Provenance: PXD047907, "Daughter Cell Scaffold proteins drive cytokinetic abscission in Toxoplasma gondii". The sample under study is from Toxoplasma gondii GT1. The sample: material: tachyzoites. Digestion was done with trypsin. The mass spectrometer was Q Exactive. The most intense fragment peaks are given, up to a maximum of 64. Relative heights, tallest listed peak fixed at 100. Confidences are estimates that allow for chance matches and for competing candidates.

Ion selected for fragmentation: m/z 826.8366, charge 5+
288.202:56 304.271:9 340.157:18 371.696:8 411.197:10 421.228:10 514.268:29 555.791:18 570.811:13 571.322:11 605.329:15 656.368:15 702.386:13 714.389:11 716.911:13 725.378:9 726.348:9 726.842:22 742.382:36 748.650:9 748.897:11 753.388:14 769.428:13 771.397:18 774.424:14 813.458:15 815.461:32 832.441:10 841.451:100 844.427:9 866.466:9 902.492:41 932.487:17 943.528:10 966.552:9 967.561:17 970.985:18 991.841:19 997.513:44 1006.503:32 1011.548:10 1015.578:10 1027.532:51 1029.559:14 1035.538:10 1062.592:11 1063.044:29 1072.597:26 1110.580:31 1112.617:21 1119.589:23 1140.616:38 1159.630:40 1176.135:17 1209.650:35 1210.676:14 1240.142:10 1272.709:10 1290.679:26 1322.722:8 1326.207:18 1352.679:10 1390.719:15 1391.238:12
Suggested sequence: QSRPSSVVWLPNQATQLLLAYDDDRHPVLQLWDLR, probability 98%
PTMs: none
Elemental formula: C186H289N53O54
Precursor error: -0.8 ppm
Share of listed intensity explained: 55%
Cleavages seen: 17 of 34
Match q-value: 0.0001
Protein: WD domain, G-beta repeat-containing protein (TGGT1_311400, S7UT11)
Protein positions: 275-309
Observed mass: 4129.147 Da
Order not fixed by the main ion series: Q1-V7, P11-Q13, Y21-D23, R25-V28, L29-Q30, L31-D33, L34-R35
Fragment ions: {"y(2)": 288.202, "b(7)^2": 371.696, "internal PNQA": 411.197, "b(8)^2": 421.228, "b(9)^2": 514.268, "b(10)^2": 570.811, "y(5)": 702.386, "a(7)": 714.389, "y(11)^2": 716.911, "b(7)": 742.382, "y(12)^2": 774.424, "a(8)": 813.458, "b(8)": 841.451, "y(7)": 943.528, "y(15)^2": 970.985, "y(25)^3": 997.513, "y(16)^2": 1006.503, "b(9)": 1027.532, "y(17)^2": 1063.044, "y(18)-18^2": 1110.580, "a(10)": 1112.617, "y(18)^2": 1119.589, "b(10)": 1140.616, "y(19)^2": 1176.135, "y(20)^2": 1240.142, "y(21)^2": 1290.679, "y(22)^2": 1326.207}